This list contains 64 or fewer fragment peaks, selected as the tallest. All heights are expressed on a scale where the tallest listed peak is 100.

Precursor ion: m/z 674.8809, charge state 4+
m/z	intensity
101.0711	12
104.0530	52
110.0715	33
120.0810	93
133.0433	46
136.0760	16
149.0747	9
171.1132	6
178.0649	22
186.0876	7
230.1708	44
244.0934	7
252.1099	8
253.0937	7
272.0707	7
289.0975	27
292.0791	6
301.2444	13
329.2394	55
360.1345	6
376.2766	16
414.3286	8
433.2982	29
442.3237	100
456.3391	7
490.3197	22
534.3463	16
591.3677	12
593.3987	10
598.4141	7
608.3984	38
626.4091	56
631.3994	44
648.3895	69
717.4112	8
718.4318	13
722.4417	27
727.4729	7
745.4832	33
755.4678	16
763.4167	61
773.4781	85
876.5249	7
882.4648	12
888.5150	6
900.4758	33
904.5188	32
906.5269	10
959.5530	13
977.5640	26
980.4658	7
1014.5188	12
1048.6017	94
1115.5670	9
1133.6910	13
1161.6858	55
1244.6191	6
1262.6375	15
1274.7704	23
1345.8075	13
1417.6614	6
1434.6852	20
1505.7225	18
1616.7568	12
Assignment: (tmt)-LIHEPSAALLAYGIGQDSPTGK(tmt) (confident)
Theoretical neutral mass: 2695.4951 Da
Intensity explained: 32%
Species: Homo sapiens
Neutral mass: 2695.494 Da
Order taken from the database: L1-I2, P5-S6, Y12-D17
Peak assignments: 376.2766 (y1) | 433.2982 (y2) | 534.3463 (y3) | 631.3994 (y4) | 718.4318 (y5) | 456.3391 (b2) | 593.3987 (b3) | 722.4417 (b4) | 906.5269 (b6) | 977.5640 (b7) | 1048.6017 (b8) | 1161.6858 (b9) | 1274.7704 (b10) | 1345.8075 (b11) | 888.5150 (b6-18) | 959.5530 (b7-18) | 1133.6910 (a9) | 101.0711 (imm. Q) | 110.0715 (imm. H) | 136.0760 (imm. Y) | 230.1708 (intact tag)

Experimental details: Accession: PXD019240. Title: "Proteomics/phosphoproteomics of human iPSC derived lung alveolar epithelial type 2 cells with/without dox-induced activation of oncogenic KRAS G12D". The analysed material came from Homo sapiens. Recorded for this sample: strain: iPSC line with NKX2-1 GFP and SFTPC tdTomato reporters; material: iPSC-derived alveolar epithelial type 2 cells; genotype: doxycycline-inducible KRAS G12D in AAVS1; extract: whole proteome; tmt mix: doxycycline vs vehicle. Enzyme: trypsin. Measured on Q Exactive HF-X. The peak lists were processed by MaxQuant, which moves fragments of known charge to their 1+ m/z.